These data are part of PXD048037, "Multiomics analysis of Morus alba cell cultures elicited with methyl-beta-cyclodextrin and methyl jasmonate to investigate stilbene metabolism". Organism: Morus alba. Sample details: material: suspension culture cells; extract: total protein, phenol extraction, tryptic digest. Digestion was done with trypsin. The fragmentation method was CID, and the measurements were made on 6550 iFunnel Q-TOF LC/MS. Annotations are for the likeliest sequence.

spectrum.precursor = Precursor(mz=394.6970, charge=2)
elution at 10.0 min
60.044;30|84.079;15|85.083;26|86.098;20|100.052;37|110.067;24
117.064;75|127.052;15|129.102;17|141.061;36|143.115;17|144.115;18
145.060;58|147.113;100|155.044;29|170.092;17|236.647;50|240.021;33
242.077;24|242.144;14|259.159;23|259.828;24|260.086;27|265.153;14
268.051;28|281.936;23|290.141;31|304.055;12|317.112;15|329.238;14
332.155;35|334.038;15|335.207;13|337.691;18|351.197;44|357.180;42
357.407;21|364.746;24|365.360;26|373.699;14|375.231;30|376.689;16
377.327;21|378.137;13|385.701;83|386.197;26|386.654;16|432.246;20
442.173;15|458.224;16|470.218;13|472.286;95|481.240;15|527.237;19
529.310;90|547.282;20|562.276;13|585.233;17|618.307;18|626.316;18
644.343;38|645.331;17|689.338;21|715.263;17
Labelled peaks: y3 +ISR at 375.23; y4 +P at 472.29; y4²⁺ at 236.65; y5 +G at 529.31; y6 +D at 644.34; b2 +GS at 145.06; b3 +D at 260.09; b4 +G at 317.11; b6 +PI at 527.24; y6-H2O at 626.32; y7-H2O²⁺ at 357.18; b2-H2O at 127.05; b3-H2O at 242.08; a2 at 117.06; p-H2O²⁺ at 385.70; imm S at 60.04; imm L/I at 86.10
First choice: GSDGPISR
Estimated confidence: 95%
Alternatives: none found
Modifications: none
Share of listed intensity explained: 41%
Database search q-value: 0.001
From protein: BAG family molecular chaperone regulator 7 (L484_003384, W9S1M7)
Order not fixed by the main ion series: G1-S2, S7-R8